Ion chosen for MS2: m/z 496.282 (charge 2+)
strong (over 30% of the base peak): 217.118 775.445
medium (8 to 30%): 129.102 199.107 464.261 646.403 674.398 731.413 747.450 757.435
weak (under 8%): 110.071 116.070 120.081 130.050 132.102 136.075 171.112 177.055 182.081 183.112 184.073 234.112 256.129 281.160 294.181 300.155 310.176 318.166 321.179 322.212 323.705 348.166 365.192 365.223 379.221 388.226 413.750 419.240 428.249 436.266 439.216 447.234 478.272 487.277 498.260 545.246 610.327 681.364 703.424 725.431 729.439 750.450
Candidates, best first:
#1 (pyro)-QPRVPLTPT (0.99)
Modifications: cyclisation to pyroglutamate on the N-terminus
Formula: C45H74N12O13
Calculated mass: 990.5498 Da
From protein: Tensin-3 (TNS3, Q68CZ2)
Measured neutral mass: 990.549 Da
Residues whose order the peaks leave open: Q1-R3, P8-T9
Peak annotations: {"199.11": "y2-H2O", "217.12": "y2", "281.16": "b5++", "300.16": "y3-H2O", "318.17": "y3", "348.17": "b3-NH3", "365.19": "b3", "379.22": "b7-H2O++", "388.23": "b7++", "436.27": "a4", "447.23": "b4-NH3", "464.26": "b4", "487.28": "precursor-H2O++", "646.40": "a6", "674.40": "b6", "747.45": "a7", "757.44": "b7-H2O", "775.45": "b7"}

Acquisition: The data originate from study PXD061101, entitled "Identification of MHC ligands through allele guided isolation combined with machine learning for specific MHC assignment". Sample source (organism): Homo sapiens. Sample conditions: strain: LP-1; material: cell line MHC class I immunopeptides; extract: 50% acetonitrile C18 elution. A protease was not used on the sample before the peptides were measured. Fragment spectra were generated by HCD and measured on Q Exactive.